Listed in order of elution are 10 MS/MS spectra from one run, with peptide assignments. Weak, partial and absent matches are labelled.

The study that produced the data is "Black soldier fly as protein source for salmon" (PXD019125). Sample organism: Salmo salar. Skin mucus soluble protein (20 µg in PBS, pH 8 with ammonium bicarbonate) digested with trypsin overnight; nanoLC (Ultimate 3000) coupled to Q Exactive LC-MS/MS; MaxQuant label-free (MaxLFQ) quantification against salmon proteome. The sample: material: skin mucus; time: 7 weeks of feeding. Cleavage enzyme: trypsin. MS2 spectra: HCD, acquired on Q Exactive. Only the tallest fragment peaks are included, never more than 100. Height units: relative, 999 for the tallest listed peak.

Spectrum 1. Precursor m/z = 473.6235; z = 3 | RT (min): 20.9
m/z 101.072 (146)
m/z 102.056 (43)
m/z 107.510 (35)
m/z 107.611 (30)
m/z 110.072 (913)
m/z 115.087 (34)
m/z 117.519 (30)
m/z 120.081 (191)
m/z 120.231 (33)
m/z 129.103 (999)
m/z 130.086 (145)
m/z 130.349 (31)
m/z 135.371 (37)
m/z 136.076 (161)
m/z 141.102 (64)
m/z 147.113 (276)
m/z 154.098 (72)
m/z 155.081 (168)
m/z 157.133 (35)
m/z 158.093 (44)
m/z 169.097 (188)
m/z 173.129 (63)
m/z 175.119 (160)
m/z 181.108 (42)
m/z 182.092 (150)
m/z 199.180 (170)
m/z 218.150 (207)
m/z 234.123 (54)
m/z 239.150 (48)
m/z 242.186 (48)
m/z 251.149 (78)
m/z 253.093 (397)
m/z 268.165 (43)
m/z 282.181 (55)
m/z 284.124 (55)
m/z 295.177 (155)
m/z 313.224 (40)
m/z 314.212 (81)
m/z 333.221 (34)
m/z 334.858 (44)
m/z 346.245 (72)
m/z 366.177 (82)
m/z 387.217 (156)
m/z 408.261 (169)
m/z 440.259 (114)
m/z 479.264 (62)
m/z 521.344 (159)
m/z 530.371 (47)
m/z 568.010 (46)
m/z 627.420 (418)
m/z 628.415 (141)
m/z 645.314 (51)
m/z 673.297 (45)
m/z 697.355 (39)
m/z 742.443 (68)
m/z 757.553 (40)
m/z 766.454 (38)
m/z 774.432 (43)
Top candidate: QAILLHDPAIKAK isolated at M+1 - near certain
Monoisotopic mass: 1416.8453 Da; Order taken from the database: Q1-L5, A9-I10
Matched peaks: y1 147.113; y2 218.150; y3 346.245; y5 530.371; y6 627.420; y6++ 314.212; y7 742.443; y8++ 440.259; y1-H2O 129.103; y1-NH3 130.086; b2-H2O 182.092; b3-H2O 295.177; b4-H2O 408.261; b5-H2O 521.344; b7-H2O++ 387.217; a1 101.072; internal PA-CO 141.102; internal PA 169.097; internal IK 242.186; internal LH 251.149; internal HD 253.093; internal PAI 282.181; internal DPA 284.124; internal AIK 313.224; internal LHD 366.177; internal LLHD 479.264; imm. H 110.072

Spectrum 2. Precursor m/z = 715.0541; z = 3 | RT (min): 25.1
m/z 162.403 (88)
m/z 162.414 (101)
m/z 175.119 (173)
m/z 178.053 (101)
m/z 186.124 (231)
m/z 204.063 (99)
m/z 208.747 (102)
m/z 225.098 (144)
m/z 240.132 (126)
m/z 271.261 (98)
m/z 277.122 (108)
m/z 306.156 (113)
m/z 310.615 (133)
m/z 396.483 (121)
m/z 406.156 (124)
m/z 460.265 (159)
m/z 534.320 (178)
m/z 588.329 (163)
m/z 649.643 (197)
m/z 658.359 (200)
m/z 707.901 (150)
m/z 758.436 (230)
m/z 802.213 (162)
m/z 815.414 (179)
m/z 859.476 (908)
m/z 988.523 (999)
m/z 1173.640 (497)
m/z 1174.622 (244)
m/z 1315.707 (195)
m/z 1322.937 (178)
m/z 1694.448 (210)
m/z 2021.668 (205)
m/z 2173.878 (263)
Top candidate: VSHKEFVAAGKETGLQVWR isolated at M+1 - near certain
Monoisotopic mass: 2141.1382 Da; Species: Salmo salar; Order taken from the database: V1-F6, G10-K11, G14-L15, V17-W18
Matched peaks: y1 175.119; y3 460.265; y4 588.329; y6 758.436; y7 859.476; y8 988.523; y10 1173.640; y12 1315.707; y12++ 658.359; y13++ 707.901; b3-H2O 306.156; internal GK 186.124; internal SH 225.098

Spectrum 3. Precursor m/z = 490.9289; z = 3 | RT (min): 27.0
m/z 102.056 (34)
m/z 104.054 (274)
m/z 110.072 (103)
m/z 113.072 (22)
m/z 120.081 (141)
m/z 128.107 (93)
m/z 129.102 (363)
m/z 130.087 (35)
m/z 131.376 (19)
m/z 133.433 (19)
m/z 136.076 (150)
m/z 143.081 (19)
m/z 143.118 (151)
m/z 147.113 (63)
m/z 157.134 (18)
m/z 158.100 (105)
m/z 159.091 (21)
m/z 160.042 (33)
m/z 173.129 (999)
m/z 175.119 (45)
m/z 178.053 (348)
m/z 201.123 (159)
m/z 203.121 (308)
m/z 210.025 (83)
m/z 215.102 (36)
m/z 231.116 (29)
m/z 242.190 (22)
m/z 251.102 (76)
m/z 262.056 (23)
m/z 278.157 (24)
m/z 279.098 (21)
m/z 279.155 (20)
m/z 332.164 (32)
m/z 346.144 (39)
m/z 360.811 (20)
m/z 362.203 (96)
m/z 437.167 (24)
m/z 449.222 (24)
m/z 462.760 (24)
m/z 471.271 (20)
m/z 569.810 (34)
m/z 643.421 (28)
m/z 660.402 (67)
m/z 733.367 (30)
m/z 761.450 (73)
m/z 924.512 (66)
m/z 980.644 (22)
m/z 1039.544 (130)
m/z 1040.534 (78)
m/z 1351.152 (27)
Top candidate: SIMVDYTGIKSQK isolated at M+1 - near certain
Monoisotopic mass: 1468.7596 Da; Species: Salmo salar; Order taken from the database: S1-I2, G8-K10, S11-Q12
Matched peaks: y1 147.113; y3 362.203; y6 660.402; y7 761.450; y8 924.512; y8++ 462.760; y9 1039.544; y10++ 569.810; b2 201.123; b3 332.164; y1-H2O 129.102; y1-NH3 130.087; a2 173.129; internal MV-CO 203.121; internal VD 215.102; internal MV 231.116; internal DY-CO 251.102; internal DY 279.098; internal MVD 346.144; internal DYTG 437.167; imm. M 104.054; imm. Y 136.076

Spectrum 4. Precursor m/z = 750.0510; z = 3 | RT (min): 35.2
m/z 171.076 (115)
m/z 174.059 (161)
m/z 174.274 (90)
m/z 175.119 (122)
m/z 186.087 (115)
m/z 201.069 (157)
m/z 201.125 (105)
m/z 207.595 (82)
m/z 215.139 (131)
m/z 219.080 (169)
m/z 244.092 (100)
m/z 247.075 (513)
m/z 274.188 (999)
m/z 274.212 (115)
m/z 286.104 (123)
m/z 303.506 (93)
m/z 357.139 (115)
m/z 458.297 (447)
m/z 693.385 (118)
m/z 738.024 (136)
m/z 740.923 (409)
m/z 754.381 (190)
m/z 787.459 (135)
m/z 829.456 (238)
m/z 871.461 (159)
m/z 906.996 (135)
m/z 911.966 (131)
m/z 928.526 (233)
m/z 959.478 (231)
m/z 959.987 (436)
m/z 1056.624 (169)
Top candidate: MDSTANEIETVKVHSFPTLK isolated at M+1 - very likely
Monoisotopic mass: 2246.1253 Da; Order taken from the database: M1-D2, S3-T4, A5-I8, E9-V11, H14-F16, P17-K20
Matched peaks: y4 458.297; y7 829.456; y8 928.526; y9 1056.624; y12++ 693.385; y16++ 906.996; b2 247.075; y13-H2O++ 740.923; a2 219.080; internal AN 186.087; internal TV 201.125; internal TL 215.139; internal NE 244.092

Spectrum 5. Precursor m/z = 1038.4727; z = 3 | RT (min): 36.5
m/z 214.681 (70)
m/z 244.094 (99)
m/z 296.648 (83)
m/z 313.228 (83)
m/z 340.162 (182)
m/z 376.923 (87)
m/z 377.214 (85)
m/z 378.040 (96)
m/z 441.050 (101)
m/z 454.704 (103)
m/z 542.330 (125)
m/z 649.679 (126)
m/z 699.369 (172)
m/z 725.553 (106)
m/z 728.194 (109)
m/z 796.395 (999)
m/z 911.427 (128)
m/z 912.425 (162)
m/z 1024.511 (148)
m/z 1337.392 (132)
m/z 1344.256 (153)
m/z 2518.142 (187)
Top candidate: VKDQVEQQETNDQADEETLDPNQYFK isolated at M+2 - toss-up
Matched peaks: y6 796.395; y7 911.427; y8 1024.511; b6 699.369; internal DQ 244.094; internal PNQ 340.162; y7 iso1 912.425

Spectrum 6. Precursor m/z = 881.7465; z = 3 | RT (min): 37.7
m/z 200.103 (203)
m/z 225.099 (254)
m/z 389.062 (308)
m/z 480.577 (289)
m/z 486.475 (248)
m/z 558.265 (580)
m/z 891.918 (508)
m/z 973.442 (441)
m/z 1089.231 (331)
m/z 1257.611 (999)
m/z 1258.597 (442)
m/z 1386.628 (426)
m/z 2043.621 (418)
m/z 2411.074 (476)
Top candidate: HSAVYPTQEELEGVQNMVSHTER isolated at M+2 - very likely
Monoisotopic mass: 2640.2238 Da; Order taken from the database: H1-S2, A3-Y5, P6-L11, G13-Q15, M17-R23
Matched peaks: y8 973.442; y11 1257.611; y12 1386.628; b2 225.099; b5 558.265; b16++ 891.918

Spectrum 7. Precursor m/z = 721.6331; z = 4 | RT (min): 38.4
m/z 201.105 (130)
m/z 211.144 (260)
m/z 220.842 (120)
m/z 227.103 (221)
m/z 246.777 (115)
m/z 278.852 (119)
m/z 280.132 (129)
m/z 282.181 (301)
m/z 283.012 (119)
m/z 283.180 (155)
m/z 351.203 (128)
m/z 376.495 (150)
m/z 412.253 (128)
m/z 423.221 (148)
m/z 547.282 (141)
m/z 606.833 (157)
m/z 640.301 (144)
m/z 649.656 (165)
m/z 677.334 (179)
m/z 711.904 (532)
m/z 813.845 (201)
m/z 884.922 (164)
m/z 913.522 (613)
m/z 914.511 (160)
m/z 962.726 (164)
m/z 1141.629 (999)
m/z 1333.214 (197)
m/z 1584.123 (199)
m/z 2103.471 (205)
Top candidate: EAPEPVPDSPAIVSAPLAPMPVC(cam)PGKKK isolated at M+1 - toss-up
Matched peaks: y8 913.522; y10 1141.629; y11++ 606.833; y13++ 711.904; y26-NH3++ 1333.214; b3-H2O 280.132; internal PL 211.144; internal PE 227.103; internal PAI 282.181; internal PEPV 423.221

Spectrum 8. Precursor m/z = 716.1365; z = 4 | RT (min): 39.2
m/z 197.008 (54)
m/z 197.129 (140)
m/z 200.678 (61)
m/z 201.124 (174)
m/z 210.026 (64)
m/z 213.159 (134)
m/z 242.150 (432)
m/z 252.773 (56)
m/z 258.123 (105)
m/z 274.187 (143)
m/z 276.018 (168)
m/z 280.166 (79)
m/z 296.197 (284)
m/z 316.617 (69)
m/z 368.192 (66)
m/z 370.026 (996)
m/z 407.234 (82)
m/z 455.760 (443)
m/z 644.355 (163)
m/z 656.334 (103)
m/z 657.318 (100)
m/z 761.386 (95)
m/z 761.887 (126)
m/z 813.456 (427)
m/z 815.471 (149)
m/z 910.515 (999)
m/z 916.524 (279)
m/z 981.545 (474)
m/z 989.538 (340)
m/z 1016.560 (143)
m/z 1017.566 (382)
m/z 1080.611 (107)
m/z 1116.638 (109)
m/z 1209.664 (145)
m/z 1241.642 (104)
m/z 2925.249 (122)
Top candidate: AAVAWEAGKPLSIEEVEVAPPKANEVR isolated at M+1 - very likely
Monoisotopic mass: 2859.5131 Da; Species: Salmo salar; Order taken from the database: A1-V3, A4-V16, P21-E25, V26-R27
Matched peaks: y2 274.187; y7 813.456; y7++ 407.234; y8 910.515; y8++ 455.760; y9 981.545; y10 1080.611; y11 1209.664; b3 242.150; internal LS 201.124; internal AW 258.123

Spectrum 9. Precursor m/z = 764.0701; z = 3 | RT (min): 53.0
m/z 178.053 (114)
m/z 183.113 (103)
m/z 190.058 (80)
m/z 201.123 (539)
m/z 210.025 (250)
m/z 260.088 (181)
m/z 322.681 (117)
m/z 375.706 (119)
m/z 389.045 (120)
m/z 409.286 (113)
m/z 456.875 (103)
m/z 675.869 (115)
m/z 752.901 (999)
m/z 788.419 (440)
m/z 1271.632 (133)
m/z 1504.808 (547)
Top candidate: EVSDGIIAPGYEEEALRILSK isolated at M+1 - toss-up
Matched peaks: y11++ 675.869; y13 1504.808; y13++ 752.901; y14++ 788.419; a2 201.123; internal SDG 260.088

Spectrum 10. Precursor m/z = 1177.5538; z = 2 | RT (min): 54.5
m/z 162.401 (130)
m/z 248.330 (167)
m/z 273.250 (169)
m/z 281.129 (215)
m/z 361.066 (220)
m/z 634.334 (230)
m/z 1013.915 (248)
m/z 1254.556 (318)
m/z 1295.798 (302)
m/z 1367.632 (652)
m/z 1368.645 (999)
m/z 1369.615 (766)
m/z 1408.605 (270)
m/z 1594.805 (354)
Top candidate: EITNDGELILTMSADDVVC(cam)TR isolated at M+2 - long shot / EITN(deam)DGELILTMSADDVVC(cam)TR isolated at M+1 - long shot
Deamidation and a 13C precursor both add about 1 Da.
Matched peaks for the first candidate: y5 634.334; y11 1254.556; y12 1367.632; y12 iso1 1368.645